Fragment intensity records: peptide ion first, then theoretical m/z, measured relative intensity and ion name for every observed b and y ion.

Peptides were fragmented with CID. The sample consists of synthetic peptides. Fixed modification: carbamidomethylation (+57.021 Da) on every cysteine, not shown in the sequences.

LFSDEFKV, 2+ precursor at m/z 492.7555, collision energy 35
    246.181(3) = y2
    261.160(31) = b2
    348.192(3) = b3
    362.679(1) = y6++
    393.250(6) = y3
    434.216(10) = b7++
    436.213(2) = y7++
    463.219(3) = b4
    522.292(3) = y4
    592.261(4) = b5
    637.319(5) = y5
    724.351(100) = y6
    739.330(9) = b6
    867.425(12) = b7
    871.420(6) = y7

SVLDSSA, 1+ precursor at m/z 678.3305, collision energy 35
    264.119(2) = y3
    300.192(5) = b3
    379.146(11) = y4
    415.219(30) = b4
    492.230(54) = y5
    502.251(60) = b5
    589.283(100) = b6
    591.298(4) = y6

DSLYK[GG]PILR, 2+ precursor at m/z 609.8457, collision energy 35
    175.119(2) = y1
    203.066(1) = b2
    288.203(4) = y2
    316.150(11) = b3
    370.742(3) = y5++
    452.274(41) = y6++
    479.214(12) = b4
    498.340(100) = y4
    508.816(46) = y7++
    552.332(30) = y8++
    721.352(40) = b5
    740.478(48) = y5
    903.541(30) = y6
    931.488(2) = b7
    1016.625(1) = y7
    1044.572(5) = b8

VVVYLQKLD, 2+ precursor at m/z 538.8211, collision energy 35
    199.144(17) = b2
    247.129(9) = y2
    298.213(14) = b3
    375.224(17) = y3
    390.219(3) = y6++
    415.760(51) = b7++
    439.753(45) = y7++
    461.276(28) = b4
    472.302(100) = b8++
    489.287(9) = y8++
    503.282(49) = y4
    574.360(16) = b5
    616.366(26) = y5
    702.419(20) = b6
    779.430(42) = y6
    830.513(41) = b7
    878.498(57) = y7
    943.598(17) = b8
    977.567(1) = y8

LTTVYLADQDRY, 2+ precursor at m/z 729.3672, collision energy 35
    215.139(1) = b2
    316.187(2) = b3
    338.182(9) = y2
    415.255(8) = b4
    453.209(17) = y3
    522.243(9) = y8++
    571.777(2) = y9++
    578.318(12) = b5
    581.268(23) = y4
    622.301(6) = y10++
    638.830(100) = b11++
    672.825(2) = y11++
    691.403(18) = b6
    696.295(68) = y5
    762.440(14) = b7
    767.332(94) = y6
    877.467(10) = b8
    880.416(71) = y7
    1005.525(9) = b9
    1043.479(99) = y8
    1120.552(9) = b10
    1142.548(11) = y9
    1243.595(15) = y10
    1276.653(4) = b11

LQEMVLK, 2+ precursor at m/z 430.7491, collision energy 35
    147.113(7) = y1
    242.150(37) = b2
    260.197(26) = y2
    359.265(4) = y3
    371.193(3) = b3
    374.207(5) = y6++
    490.306(9) = y4
    502.233(1) = b4
    601.301(4) = b5
    619.348(100) = y5
    714.385(4) = b6
    747.407(15) = y6

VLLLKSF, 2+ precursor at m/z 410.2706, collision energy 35
    166.086(1) = y1
    213.160(40) = b2
    253.118(1) = y2
    304.194(2) = y5++
    326.244(9) = b3
    327.731(2) = b6++
    360.736(1) = y6++
    381.213(4) = y3
    439.328(2) = b4
    494.297(18) = y4
    607.381(100) = y5
    654.455(2) = b6
    720.465(4) = y6

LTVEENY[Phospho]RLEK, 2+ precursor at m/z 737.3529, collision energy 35
    215.139(2) = b2
    276.155(6) = y2
    314.207(2) = b3
    389.239(6) = y3
    443.250(9) = b4
    451.710(3) = y6++
    516.232(9) = y7++
    543.237(7) = b8++
    545.341(15) = y4
    572.293(56) = b5
    580.753(35) = y8++
    599.779(8) = b9++
    630.287(100) = y9++
    664.300(20) = b10++
    680.811(61) = y10++
    686.336(59) = b6
    788.370(20) = y5
    902.413(49) = y6
    929.365(4) = b7
    1031.456(22) = y7
    1085.466(16) = b8
    1160.498(27) = y8
    1198.550(36) = b9
    1259.567(15) = y9
    1327.593(55) = b10

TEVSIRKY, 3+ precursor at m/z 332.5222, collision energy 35
    182.081(5) = y1
    231.098(21) = b2
    290.184(1) = y4++
    310.176(33) = y2
    383.235(100) = y6++
    407.743(3) = b7++
    417.198(10) = b4
    447.756(26) = y7++

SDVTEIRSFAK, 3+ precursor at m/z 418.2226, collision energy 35
    203.066(11) = b2
    302.135(3) = b3
    361.221(8) = y6++
    425.743(6) = y7++
    476.267(40) = y8++
    525.801(100) = y9++
    583.314(8) = y10++

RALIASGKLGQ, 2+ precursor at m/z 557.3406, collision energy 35
    204.098(9) = y2
    228.146(1) = b2
    317.182(9) = y3
    341.230(8) = b3
    387.229(1) = y8++
    399.253(3) = b8++
    443.771(8) = y9++
    445.277(7) = y4
    454.314(33) = b4
    455.795(100) = b9++
    479.290(5) = y10++
    484.306(49) = b10++
    502.298(11) = y5
    525.351(50) = b5
    589.330(9) = y6
    612.383(24) = b6
    660.367(12) = y7
    669.404(33) = b7
    773.452(4) = y8
    797.499(79) = b8
    886.536(8) = y9
    910.583(22) = b9
    957.573(9) = y10
    967.605(21) = b10

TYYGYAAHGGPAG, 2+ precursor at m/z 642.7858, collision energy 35
    244.129(4) = y3
    265.118(15) = b2
    358.172(4) = y5
    400.688(2) = y9++
    428.182(100) = b3
    429.199(19) = y10++
    485.203(6) = b4
    495.231(13) = y6
    510.730(41) = y11++
    521.225(1) = b10++
    566.268(13) = y7
    569.751(8) = b11++
    592.262(3) = y12++
    605.270(40) = b12++
    637.305(6) = y8
    719.304(6) = b6
    790.341(3) = b7
    800.369(14) = y9
    857.390(39) = y10
    927.400(4) = b8
    1020.453(62) = y11
    1041.443(13) = b10